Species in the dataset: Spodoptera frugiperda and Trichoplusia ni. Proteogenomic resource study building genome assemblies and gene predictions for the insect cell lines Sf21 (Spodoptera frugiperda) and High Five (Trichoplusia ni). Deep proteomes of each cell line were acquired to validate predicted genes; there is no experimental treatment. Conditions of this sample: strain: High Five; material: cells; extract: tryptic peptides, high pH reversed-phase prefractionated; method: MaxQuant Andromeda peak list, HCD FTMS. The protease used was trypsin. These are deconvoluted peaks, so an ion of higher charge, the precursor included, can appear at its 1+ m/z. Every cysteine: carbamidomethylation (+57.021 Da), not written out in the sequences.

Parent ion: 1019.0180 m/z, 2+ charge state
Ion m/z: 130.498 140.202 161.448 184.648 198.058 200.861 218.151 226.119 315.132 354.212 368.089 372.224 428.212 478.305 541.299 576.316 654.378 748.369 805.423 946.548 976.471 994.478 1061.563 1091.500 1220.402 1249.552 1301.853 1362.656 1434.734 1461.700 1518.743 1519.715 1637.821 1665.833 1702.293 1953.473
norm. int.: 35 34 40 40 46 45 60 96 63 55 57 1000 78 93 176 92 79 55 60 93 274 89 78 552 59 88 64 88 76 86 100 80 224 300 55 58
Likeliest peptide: ALEDYRIDN[Deamidated]GTIVGFPGAK
ID confidence: 0.99
Runners-up: none
Theoretical neutral mass: 2036.0215 Da | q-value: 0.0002
Assigned peaks: 218.151 = y2 | 226.119 = int(PGA) | 354.212 = y4-H2O | 372.224 = y4 | 576.316 = y6 | 748.369 = b6 | 946.548 = y10 | 976.471 = b8 | 1061.563 = y11 | 1091.500 = b9 | 1249.552 = b11 | 1362.656 = b12 | 1461.700 = b13 | 1518.743 = b14 | 1637.821 = a15 | 1665.833 = b15